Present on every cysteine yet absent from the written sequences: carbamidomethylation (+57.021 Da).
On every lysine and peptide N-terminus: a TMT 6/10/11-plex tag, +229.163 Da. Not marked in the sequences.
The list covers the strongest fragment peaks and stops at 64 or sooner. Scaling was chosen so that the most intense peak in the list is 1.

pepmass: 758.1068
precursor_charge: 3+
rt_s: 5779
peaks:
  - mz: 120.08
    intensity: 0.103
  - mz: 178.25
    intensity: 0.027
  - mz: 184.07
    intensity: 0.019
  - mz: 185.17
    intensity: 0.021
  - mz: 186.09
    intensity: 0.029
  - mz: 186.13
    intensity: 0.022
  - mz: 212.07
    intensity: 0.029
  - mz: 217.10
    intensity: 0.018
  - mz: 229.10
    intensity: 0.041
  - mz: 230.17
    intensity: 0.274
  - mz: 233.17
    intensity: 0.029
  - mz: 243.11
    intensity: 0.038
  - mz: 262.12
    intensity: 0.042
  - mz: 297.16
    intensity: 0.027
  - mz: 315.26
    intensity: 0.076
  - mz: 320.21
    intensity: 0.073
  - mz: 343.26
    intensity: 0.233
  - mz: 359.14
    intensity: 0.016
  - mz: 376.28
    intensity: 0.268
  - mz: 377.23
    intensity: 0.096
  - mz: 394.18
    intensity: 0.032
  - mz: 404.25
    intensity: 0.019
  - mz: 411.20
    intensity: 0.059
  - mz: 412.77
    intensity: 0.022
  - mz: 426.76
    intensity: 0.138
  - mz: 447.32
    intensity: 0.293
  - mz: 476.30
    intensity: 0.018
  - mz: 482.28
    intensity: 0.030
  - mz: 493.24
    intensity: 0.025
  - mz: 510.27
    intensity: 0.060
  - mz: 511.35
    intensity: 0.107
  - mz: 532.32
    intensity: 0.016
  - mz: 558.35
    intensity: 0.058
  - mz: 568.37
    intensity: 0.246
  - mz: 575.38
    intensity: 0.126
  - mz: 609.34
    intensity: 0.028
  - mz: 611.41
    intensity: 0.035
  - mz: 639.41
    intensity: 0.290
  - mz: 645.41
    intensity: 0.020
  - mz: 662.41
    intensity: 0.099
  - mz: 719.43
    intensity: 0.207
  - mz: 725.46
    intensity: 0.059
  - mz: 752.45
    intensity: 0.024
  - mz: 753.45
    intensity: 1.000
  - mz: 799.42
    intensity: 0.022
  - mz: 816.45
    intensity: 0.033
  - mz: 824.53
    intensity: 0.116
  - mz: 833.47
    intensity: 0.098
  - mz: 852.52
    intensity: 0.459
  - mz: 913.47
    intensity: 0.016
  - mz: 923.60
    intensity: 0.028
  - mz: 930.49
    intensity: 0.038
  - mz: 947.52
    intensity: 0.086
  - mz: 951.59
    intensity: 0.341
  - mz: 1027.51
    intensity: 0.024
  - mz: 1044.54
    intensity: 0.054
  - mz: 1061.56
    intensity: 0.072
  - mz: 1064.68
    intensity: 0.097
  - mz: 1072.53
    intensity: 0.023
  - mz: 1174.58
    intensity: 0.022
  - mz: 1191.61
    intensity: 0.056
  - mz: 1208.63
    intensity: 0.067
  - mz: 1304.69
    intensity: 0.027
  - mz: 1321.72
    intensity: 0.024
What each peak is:
m/z 376.28: y1 +K
m/z 447.32: y2 +A
m/z 575.38: y3 +Q
m/z 662.41: y4 +S
m/z 719.43: y5 +G
m/z 833.47: y6 +N
m/z 947.52: y7 +N
m/z 1061.56: y8 +N
m/z 1208.63: y9 +F
m/z 1321.72: y10 +I
m/z 343.26: b1 +L
m/z 511.35: b3 +PA
m/z 568.37: b4 +G
m/z 639.41: b5 +A
m/z 753.45: b6 +N
m/z 852.52: b7 +V
m/z 951.59: b8 +V
m/z 1064.68: b9 +I
m/z 558.35: y3-NH3
m/z 816.45: y6-NH3
m/z 930.49: y7-NH3
m/z 1044.54: y8-NH3
m/z 1191.61: y9-NH3
m/z 1304.69: y10-NH3
m/z 315.26: a1
m/z 611.41: a5
m/z 725.46: a6
m/z 824.53: a7
m/z 923.60: a8
m/z 186.09: AN internal
m/z 229.10: NN internal
m/z 243.11: GAN internal
m/z 262.12: FN internal
m/z 297.16: PAGA internal
m/z 411.20: PAGAN internal
m/z 510.27: PAGANV internal
m/z 120.08: Imm-F
m/z 230.17: cleaved tag
ID: LPAGANVVIFNNNGSQAK
Probability correct: 0.99
Modified residues: only the fixed ones
Formula: C95[13C]8H168N26[15N]2O29
Calculated mass: 2271.2741 Da
Error: +10.8 ppm
Protein: Methyl-accepting chemotaxis sensory transducer (Dhaf_1122, B8FZV8)
Protein positions: 90-107
Residues the ladder does not order: P2-A3

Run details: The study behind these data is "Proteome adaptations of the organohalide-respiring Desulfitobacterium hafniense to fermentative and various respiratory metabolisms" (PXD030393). The sample analysed here came from Desulfitobacterium hafniense DCB-2. Sample details: strain: DCB-2; material: cells; extract: OFF-Gel peptide fraction; fraction: 12. The sample was digested using trypsin. Precursors were fragmented using HCD; instrument: Orbitrap Fusion Lumos.